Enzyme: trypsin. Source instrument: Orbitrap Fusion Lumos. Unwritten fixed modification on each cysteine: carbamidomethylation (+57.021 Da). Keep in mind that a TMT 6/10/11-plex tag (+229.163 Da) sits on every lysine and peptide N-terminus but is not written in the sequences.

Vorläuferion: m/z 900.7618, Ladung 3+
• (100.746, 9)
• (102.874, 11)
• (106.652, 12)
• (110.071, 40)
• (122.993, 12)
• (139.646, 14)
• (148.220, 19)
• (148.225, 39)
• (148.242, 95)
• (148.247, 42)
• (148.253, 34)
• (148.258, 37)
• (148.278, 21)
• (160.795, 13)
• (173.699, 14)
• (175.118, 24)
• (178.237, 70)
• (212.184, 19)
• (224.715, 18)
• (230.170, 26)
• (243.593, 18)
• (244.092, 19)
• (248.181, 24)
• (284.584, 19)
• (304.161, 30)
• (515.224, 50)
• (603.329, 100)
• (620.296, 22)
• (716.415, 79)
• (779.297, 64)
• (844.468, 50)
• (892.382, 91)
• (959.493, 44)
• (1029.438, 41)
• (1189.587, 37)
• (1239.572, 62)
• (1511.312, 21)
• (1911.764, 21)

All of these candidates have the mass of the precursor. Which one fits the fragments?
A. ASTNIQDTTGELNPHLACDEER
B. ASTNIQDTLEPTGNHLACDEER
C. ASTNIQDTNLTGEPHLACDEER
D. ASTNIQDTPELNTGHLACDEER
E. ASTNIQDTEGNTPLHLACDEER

E fits best. b and y ions matched: 10 for A, 10 for B, 10 for C, 10 for D and 13 for E.

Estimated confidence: confident, 99%
Interpreted peaks:
  110.071 H immonium
  175.118 y1
  230.170 whole tag
  244.092 int. QD
  304.161 y2
  515.224 y8++
  603.329 b4
  620.296 y10++
  716.415 b5
  779.297 y6
  844.468 b6
  892.382 y7
  959.493 b7
  1029.438 y8
  1189.587 b9
  1239.572 y10